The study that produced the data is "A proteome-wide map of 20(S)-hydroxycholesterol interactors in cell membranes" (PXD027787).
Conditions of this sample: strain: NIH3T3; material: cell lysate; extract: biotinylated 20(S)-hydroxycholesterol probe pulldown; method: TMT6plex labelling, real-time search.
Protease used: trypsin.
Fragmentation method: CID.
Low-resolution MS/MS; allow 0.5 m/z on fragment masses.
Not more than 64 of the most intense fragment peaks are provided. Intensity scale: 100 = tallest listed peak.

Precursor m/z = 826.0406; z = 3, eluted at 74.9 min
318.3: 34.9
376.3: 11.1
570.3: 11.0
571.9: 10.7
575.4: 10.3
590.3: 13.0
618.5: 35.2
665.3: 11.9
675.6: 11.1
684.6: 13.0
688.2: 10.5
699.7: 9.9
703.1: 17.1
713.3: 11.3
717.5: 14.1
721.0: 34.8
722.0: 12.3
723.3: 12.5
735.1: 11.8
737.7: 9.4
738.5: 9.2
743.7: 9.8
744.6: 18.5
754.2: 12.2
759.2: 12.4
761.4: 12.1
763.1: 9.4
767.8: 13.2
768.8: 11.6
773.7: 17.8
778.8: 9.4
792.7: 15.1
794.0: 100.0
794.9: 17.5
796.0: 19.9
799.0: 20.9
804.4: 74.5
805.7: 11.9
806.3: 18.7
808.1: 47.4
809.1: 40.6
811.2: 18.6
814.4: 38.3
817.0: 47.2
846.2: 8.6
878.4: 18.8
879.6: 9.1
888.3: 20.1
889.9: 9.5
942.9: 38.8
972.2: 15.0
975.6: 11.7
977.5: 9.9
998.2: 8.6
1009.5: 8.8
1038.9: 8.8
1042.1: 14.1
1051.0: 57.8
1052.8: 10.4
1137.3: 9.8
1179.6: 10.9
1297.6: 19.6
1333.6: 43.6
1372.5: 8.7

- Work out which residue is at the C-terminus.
  The residue is lysine (K).

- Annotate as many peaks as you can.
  [(376.3, "y1 +K[TMT6plex]"), (792.7, "y5"), (1179.6, "y9"), (675.6, "y11(2+) +AV"), (889.9, "y14(2+) +NWE"), (570.3, "b5"), (998.2, "b8 +QNW"), (1297.6, "b11 +EAV"), (778.8, "b14(2+) +DGS"), (878.4, "b16(2+) +QA"), (942.9, "b17(2+) +E"), (1051.0, "b19(2+) +SE"), (575.4, "y3-17"), (977.5, "b18-18(2+)"), (1042.1, "b19-18(2+)")]

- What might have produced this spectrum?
  HSESEQNWEAVDGSQAESEK[TMT6plex] [confident]

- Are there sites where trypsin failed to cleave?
  Count: 0.